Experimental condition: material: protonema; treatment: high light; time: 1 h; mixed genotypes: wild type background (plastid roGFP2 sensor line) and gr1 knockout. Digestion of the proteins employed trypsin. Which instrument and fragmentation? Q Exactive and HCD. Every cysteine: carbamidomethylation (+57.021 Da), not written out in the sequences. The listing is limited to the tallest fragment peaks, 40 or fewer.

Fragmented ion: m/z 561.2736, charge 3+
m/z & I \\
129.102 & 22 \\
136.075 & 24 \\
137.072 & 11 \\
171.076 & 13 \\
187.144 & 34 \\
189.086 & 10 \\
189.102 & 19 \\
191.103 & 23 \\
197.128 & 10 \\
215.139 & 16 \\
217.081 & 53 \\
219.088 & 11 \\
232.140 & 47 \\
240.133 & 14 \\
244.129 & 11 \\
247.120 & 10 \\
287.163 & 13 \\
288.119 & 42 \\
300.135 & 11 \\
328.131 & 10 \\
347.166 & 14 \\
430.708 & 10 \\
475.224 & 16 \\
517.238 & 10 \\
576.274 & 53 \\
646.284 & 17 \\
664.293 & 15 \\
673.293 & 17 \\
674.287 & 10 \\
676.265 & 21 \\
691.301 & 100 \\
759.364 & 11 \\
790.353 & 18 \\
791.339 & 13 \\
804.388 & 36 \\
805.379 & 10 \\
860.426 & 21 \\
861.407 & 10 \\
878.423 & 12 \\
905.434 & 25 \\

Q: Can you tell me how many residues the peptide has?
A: Peptide length = 15 residues.

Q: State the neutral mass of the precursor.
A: 1680.799 Da; that is (m/z − 1.00728) times 3.

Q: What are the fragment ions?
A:
- 232.14: y2 +GR
- 347.17: y3 +D
- 475.22: y4 +Q
- 576.27: y5 +T
- 691.30: y6 +D
- 804.39: y7 +I
- 905.43: y8 +T
- 664.29: b6
- 878.42: b8 +IT
- 673.29: y6-H2O
- 240.13: b2-H2O
- 517.24: b5-H2O
- 646.28: b6-H2O
- 759.36: b7-H2O
- 430.71: b8-H2O 2+
- 187.14: internal-IT-CO
- 189.09: internal-DT-CO
- 197.13: internal-IT-H2O
- 215.14: internal-IT
- 217.08: internal-DT
- 136.08: imm. Y

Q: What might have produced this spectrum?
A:
1) EKGGYEITIDTQDGR, 0.99